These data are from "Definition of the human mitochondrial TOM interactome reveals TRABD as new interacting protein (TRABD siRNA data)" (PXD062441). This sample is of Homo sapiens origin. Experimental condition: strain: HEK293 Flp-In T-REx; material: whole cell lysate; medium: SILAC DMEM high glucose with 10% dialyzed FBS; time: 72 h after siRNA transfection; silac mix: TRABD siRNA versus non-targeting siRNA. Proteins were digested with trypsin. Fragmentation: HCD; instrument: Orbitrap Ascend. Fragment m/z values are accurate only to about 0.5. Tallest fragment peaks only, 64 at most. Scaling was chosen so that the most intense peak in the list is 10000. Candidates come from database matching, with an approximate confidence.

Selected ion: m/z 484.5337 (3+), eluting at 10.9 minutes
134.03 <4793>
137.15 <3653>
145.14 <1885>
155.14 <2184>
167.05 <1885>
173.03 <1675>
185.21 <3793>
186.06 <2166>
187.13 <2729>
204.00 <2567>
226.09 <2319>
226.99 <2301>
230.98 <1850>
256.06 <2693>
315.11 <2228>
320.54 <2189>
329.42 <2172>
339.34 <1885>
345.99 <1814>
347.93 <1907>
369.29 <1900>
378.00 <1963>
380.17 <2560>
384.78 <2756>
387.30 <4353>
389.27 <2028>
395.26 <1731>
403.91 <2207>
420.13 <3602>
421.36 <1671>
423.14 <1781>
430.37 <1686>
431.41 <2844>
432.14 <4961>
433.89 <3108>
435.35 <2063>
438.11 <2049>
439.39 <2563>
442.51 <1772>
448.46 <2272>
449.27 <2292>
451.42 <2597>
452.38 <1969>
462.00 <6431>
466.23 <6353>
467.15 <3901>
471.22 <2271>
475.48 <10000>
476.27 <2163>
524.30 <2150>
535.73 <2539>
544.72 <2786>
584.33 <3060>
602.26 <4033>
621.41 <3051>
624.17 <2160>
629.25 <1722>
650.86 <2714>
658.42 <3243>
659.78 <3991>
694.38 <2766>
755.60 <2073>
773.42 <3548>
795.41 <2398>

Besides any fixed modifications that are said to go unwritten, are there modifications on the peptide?
Yes, the peptide bears a heavy SILAC label on K1 and a heavy SILAC label on R2.

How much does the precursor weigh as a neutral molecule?
The value is 1450.579 Da, the product of (m/z − 1.00728) and 3.

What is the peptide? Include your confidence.
  K[+8.0142]R[+10.0083]EPEDEGEDDD (0.99)

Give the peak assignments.
m/z 432.14: b3+
m/z 134.03: y1+
m/z 387.30: b6++
m/z 602.26: b10++
m/z 659.78: b11++
m/z 773.42: b6+
m/z 658.42: b5+ or y11++
m/z 544.72: b9++

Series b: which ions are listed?
b3, b6, b9, b10 and b11.